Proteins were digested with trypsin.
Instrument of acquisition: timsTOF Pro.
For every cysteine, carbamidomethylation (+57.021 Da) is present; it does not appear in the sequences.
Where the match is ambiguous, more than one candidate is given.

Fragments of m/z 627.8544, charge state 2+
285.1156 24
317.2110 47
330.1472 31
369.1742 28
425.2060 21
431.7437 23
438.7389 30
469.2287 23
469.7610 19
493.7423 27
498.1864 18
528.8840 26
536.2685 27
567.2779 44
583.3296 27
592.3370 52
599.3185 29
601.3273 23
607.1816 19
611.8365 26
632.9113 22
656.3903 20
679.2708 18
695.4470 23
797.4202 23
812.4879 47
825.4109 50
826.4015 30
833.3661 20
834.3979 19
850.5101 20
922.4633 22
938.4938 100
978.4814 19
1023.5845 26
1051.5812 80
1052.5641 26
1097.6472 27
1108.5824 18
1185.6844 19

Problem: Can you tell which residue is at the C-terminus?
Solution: K = lysine.

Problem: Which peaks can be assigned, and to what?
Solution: 317.21 -> y3, 425.21 -> b5-18, 583.33 -> y11-18^2, 592.34 -> y11^2, 599.32 -> b6, 656.39 -> y6, 797.42 -> a8, 812.49 -> y7, 825.41 -> b8, 938.49 -> b9, 1023.58 -> a10, 1051.58 -> b10

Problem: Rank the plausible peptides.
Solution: ASNGLRPEILGK, 99%

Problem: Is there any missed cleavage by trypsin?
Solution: No missed sites.

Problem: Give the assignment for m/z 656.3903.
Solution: m/z 656.3903 is identified as y6, representing the last 6 residues (PEILGK), charge 1+.

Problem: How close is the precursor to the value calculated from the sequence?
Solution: Calc. m/z 627.8619, error -11.9 ppm.

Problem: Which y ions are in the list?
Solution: y3, y6, y7 and y11.